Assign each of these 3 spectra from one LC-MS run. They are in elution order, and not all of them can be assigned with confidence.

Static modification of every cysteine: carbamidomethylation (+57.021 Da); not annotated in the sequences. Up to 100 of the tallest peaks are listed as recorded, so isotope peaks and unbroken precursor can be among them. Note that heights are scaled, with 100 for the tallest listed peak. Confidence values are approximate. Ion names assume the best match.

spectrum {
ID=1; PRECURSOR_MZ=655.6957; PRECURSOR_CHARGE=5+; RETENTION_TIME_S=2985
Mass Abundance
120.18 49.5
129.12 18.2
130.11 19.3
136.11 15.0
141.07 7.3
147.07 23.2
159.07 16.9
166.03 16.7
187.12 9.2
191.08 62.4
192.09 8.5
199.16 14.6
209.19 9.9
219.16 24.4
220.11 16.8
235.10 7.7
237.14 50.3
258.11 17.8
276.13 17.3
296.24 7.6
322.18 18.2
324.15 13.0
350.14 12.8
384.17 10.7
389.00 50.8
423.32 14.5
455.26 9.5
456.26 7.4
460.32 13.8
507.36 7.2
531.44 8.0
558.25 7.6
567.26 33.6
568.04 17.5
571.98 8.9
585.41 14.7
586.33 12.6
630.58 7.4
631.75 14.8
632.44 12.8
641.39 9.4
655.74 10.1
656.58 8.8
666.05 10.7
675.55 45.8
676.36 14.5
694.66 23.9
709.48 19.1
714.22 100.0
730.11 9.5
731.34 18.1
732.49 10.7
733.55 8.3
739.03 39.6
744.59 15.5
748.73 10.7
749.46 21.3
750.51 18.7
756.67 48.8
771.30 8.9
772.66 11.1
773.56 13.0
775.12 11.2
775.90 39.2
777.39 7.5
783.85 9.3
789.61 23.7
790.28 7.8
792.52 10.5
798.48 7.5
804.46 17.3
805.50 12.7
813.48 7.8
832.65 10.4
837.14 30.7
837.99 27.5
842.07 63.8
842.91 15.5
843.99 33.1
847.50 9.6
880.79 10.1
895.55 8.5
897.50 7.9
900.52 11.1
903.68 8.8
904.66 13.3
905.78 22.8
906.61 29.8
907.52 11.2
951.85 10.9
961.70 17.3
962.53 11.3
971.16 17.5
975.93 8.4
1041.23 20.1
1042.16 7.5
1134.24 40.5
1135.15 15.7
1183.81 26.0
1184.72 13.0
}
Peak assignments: no ion series assigned
Top candidate: unassigned

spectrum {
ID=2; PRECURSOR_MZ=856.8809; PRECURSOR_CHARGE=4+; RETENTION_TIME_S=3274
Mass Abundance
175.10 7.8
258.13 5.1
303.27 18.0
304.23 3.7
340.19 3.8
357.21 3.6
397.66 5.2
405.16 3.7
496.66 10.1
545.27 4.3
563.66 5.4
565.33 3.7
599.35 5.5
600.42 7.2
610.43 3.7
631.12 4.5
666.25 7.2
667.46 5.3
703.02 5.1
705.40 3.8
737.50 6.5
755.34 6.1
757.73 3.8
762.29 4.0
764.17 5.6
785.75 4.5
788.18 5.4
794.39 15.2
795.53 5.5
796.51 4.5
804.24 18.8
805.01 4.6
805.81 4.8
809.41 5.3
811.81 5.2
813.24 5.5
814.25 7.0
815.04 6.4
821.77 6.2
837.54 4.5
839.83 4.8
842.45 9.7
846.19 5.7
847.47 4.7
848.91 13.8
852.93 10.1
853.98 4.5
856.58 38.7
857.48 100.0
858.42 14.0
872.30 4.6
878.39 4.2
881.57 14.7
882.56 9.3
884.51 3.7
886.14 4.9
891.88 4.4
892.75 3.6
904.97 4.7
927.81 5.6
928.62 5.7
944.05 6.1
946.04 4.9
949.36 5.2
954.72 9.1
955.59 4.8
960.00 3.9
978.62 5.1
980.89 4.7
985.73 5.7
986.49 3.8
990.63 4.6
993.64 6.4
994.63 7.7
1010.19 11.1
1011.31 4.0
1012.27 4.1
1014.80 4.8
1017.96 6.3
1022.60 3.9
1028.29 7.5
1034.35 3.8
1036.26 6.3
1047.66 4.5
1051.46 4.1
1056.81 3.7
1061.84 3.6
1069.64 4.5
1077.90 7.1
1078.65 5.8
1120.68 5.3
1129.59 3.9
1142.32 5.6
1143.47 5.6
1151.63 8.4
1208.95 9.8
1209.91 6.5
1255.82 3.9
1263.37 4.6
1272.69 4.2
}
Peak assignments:
y2 +KR: 303.27
y4 +FD: 565.33
y5 +T: 666.25
y6 +A: 737.50
y7 +G: 794.39
y8 +S: 881.57
y14^2+: 785.75
y15^2+ +A: 821.77
y16^2+ +E: 886.14
y17^2+ +H: 954.72
y20^3+ +NQI: 755.34
y22^2+ +FD: 1263.37
b8: 1047.66
b11^2+ +DNQ: 703.02
b15^2+: 927.81
b16^2+ +D: 985.73
b17^2+ +T: 1036.26
b20^2+ +TED: 1208.95
b21^2+ +Q: 1272.69
b21^3+: 848.91
b2-18: 258.13
b3-18: 357.21
y7 13C: 795.53
y8 13C: 882.56
Top candidate: (carb)-MTVAHMWFDNQIHEADTTEDQSGATFDKR, more likely than not, 75%

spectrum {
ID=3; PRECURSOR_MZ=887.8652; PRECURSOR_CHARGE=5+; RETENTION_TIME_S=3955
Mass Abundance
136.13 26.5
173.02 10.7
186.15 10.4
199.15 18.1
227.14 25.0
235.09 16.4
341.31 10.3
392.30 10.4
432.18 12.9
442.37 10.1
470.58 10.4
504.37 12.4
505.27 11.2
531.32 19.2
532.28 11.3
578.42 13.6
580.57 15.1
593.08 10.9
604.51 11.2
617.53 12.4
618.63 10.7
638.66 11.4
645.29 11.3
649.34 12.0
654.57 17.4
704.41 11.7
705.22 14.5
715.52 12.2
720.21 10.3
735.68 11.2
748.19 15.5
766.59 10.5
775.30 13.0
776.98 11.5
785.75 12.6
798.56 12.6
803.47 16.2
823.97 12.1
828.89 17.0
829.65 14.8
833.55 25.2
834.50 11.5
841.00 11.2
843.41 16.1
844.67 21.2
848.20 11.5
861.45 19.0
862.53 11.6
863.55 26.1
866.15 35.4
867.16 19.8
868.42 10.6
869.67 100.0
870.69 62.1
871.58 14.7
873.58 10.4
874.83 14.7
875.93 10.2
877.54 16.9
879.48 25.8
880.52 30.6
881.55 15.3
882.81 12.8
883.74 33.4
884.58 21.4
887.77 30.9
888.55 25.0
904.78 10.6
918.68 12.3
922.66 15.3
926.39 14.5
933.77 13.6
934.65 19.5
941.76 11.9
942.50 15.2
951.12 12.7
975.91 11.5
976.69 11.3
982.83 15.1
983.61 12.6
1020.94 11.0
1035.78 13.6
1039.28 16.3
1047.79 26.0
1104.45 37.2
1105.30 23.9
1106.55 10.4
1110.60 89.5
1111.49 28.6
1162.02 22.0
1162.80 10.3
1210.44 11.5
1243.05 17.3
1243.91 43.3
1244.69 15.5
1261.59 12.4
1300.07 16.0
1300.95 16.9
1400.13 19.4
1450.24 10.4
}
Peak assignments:
y5: 604.51
y7 +QA: 803.47
y16^2+: 869.67
y20^2+: 1104.45
y22^2+ +YD: 1243.05
y23^2+ +L: 1300.07
y25^2+ +SL: 1400.13
y30^3+: 1110.60
b7: 766.59
b8 +N: 880.52
b6-18: 649.34
a2: 235.09
Imm-Y: 136.13
b8 13C: 881.55
Top candidate: VYGSFLVNPEPGYNVSLLYDLENLPASKDSIVHQAGMLKR picked at isotope +1, about even, 50%; alternatively VYGSFLVNPEPGYNVSLLYDLEN(deam)LPASKDSIVHQAGMLKR, about even, 40%
A deamidated peptide is hard to tell from a heavier isotope of the unmodified one.

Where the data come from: Sample species: Mus musculus. Protein digestion was performed with trypsin. Fragmentation by HCD; spectra measured on Orbitrap Fusion ETD. Fragments were measured at unit resolution, so match them within 0.5 m/z.